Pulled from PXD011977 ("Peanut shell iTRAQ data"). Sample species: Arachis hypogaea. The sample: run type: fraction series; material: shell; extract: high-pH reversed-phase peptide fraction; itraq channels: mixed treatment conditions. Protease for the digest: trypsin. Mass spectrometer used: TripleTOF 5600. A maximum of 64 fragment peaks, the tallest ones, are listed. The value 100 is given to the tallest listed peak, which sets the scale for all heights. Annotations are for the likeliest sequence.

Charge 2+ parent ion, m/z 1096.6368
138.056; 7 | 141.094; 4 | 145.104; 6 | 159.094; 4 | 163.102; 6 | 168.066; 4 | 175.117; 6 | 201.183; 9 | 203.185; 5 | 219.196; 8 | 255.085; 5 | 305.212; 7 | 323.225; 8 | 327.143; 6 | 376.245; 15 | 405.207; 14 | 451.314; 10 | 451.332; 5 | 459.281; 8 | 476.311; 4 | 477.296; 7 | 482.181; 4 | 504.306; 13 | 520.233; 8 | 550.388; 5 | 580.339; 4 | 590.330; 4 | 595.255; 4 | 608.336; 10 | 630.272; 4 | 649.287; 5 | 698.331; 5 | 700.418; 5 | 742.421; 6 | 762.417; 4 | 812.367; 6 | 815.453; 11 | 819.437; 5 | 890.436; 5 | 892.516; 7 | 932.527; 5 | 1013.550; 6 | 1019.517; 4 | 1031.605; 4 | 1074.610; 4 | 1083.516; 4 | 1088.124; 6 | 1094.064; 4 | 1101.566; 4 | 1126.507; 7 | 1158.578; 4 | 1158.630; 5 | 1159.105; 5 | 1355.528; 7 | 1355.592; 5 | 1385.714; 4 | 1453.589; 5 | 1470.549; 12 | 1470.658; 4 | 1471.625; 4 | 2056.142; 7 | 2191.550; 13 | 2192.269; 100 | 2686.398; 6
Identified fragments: 451.314 y1 +K[iTRAQ8plex], 550.388 y2 +V, 376.245 b1 +[iTRAQ8plex]-A, 477.296 b2 +T, 608.336 b3 +M, 819.437 b5 +PN, 932.527 b6 +I, 1031.605 b7 +V, 459.281 b2-H2O, 590.330 b3-H2O, 580.339 a3, 1088.124 precursor-NH3^2+, 2192.269 precursor, 305.212 cleaved tag
Putative IDs: {"[iTRAQ8plex]-ATMPNIVNQLANAVK[iTRAQ8plex]": "confident"}
Mods: an iTRAQ 8-plex tag on the N-terminus and an iTRAQ 8-plex tag on K15; Share of listed intensity explained: 39%; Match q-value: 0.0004; From protein: GDSL esterase/lipase (Ahy_B10g101759, A0A444X0E4); Observed mass: 2191.259 Da